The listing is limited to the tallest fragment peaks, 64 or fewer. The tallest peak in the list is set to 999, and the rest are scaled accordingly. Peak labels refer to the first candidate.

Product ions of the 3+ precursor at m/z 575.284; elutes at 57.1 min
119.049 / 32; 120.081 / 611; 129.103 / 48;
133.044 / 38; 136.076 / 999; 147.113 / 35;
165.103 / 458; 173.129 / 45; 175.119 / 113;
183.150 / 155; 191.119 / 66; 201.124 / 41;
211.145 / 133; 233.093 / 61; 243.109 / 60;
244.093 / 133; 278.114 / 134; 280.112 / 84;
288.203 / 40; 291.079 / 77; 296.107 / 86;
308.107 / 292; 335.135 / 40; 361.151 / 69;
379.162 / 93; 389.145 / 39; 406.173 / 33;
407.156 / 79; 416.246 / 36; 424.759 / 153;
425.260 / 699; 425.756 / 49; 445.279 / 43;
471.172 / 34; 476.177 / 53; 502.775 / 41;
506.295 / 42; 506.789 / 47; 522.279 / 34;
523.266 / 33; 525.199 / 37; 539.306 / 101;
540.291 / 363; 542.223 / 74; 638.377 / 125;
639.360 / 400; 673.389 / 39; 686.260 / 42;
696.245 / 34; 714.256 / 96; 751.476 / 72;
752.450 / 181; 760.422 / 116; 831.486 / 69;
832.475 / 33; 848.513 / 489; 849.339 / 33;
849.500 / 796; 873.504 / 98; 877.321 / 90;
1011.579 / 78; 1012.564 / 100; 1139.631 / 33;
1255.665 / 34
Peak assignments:
y1	175.119
y2	288.203
y3	425.260
y4	539.306
y5	638.377
y7	848.513
y7 2+	424.759
y8	1011.579
y8 2+	506.295
y10	1139.631
b2	308.107
b3	471.172
y4-NH3	522.279
y7-NH3	831.486
y7-NH3 2+	416.246
b6-NH3	696.245
a2	280.112
PL-CO internal	183.150
PL internal	211.145
NGA internal	243.109
YN internal	278.114
YNG internal	335.135
YNGA internal	406.173
immonium F	120.081
immonium C(cam)	133.044
immonium Y	136.076
Assignment: FC[Carbamidomethyl]YNGAYPLVNHLR (high, 99%)
Matched intensity: 52%
Backbone bonds with an ion: 10 of 13
Neutral mass: 1722.830 Da

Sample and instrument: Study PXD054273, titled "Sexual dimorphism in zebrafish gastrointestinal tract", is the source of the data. Biological source: Danio rerio. Protease used: trypsin. Fragmentation was carried out by HCD, with Q Exactive HF as the instrument.